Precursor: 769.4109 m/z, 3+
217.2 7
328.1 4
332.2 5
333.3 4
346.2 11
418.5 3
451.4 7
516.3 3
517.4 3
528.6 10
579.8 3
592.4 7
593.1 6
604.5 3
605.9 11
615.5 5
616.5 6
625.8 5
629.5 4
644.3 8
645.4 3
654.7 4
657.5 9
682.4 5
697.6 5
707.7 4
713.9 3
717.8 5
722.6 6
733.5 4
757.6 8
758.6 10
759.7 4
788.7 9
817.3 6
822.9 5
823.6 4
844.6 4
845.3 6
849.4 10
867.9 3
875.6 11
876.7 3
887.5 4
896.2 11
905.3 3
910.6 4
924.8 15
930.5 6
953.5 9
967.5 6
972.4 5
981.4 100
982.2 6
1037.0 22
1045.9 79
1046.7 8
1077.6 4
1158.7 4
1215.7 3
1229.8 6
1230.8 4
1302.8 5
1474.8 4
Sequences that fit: {"(tmtpro)-IVVTASPDAAGQTFQGIEPT": "probable"}
Modifications: a TMTpro tag on the N-terminus | Precursor mass error: -0.8 ppm | Intensity explained: 58% | Backbone bonds with an ion: 12 of 19 | Specificity: one end was not made by the enzyme | Stretches of unproven order: T4-A5, P7-A9, G11-T13, F14-Q15, P19-T20
Labelled peaks:
217.2	y2
328.1	y3-18
346.2	y3
418.5	b1
516.3	y5
517.4	b2
615.5	b10^2
616.5	b3
758.6	b13^2
788.7	b5
875.6	b6
876.7	b6+i
896.2	b15^2
924.8	b16^2
981.4	b17^2
1037.0	b18-18^2 or b18-17^2
1045.9	b18^2
1077.6	y10
1158.7	b9
1229.8	b10
1230.8	b10+i

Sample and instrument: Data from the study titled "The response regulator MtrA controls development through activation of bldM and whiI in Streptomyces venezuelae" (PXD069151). The biological source of the sample is Streptomyces venezuelae. Conditions of this sample: strain: NRRL B-65442; material: mycelium from agar colonies; time: 5 days; mixed channels: wild type and mtrA deletion, each on MYM agar and R2YE agar; genome: NZ_CP018074.1. Protein cleavage by trypsin. Recorded with CID fragmentation (instrument: Orbitrap Eclipse). Fragment m/z values are accurate only to about 0.5.